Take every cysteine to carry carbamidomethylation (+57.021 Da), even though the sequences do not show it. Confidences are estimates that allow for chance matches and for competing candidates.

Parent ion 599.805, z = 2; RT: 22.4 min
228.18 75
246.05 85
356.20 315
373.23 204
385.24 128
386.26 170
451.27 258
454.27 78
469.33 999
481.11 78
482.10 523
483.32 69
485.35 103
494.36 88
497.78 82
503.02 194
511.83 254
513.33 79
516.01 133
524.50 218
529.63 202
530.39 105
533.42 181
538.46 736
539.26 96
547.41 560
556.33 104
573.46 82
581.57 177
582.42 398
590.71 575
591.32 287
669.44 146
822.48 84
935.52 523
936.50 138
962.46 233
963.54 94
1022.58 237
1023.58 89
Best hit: LEHTINNLSAS (prob. 0.98)
Mods: none | Matched intensity: 29% | Residues whose order the peaks leave open: L1-T4, I5-N7
Assigned peaks: 481.11 b4; 822.48 b7; 935.52 b8; 1022.58 b9; 511.83 b9²⁺; 547.41 b10²⁺; 246.05 y3-H2O; 590.71 p-H2O²⁺; 936.50 b8 13C; 1023.58 b9 13C

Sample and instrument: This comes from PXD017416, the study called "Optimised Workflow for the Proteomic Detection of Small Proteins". The sample material stems from Bacillus subtilis subsp. subtilis str. 168. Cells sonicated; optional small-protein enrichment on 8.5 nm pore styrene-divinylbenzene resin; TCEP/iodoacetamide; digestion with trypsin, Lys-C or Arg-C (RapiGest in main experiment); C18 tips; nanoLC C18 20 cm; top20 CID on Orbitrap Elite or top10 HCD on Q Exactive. Sample conditions: strain: 168 trp+; material: cells (intracellular proteins); extract: Arg-C digest; method: LTQ Orbitrap Elite, CID. The proteins had been digested by trypsin. Fragmentation | CID. MS2 resolution: low (0.5 m/z tolerance).